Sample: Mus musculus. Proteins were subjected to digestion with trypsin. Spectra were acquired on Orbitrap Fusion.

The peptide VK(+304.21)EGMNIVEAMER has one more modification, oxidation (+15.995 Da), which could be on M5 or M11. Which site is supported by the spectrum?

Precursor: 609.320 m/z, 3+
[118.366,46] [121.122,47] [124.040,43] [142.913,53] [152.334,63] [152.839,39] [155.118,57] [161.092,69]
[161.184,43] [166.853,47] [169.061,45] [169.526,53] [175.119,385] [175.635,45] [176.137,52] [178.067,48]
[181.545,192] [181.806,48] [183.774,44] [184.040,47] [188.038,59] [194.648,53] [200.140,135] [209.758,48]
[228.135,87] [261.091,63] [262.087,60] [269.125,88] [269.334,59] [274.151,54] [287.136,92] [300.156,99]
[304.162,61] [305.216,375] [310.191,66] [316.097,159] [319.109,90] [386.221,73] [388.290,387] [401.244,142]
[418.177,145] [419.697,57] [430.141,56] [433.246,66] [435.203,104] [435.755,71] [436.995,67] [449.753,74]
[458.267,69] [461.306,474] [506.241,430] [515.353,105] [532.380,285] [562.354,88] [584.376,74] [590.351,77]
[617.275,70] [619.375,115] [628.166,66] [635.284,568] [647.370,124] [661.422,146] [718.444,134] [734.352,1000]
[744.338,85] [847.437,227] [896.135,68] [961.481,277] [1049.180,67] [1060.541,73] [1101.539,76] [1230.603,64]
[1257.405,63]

The ions y4 at 506.241, y5 at 635.284 and y6 at 734.352 fit M5 and not M11. M5 bears the modification, and the peptide is VK(+304.21)EGM(+15.99)NIVEAMER.

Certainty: 99%
Fragment assignments: 175.119 (y1), 200.140 (int. NI-CO), 228.135 (int. NI), 261.091 (int. ME), 262.087 (int. M(+15.99)N), 287.136 (y2-NH3), 300.156 (int. VEA), 304.162 (y2), 305.216 (tag ion), 319.109 (int. GM(+15.99)N), 418.177 (y3-NH3), 433.246 (b5^2+), 435.203 (y3), 506.241 (y4), 515.353 (b2-NH3), 532.380 (b2), 562.354 (int. K(+304.21)E), 617.275 (y5-H2O), 619.375 (int. K(+304.21)EG), 635.284 (y5), 661.422 (b3), 718.444 (b4), 734.352 (y6), 847.437 (y7), 961.481 (y8), 1101.539 (y10-CH4SO)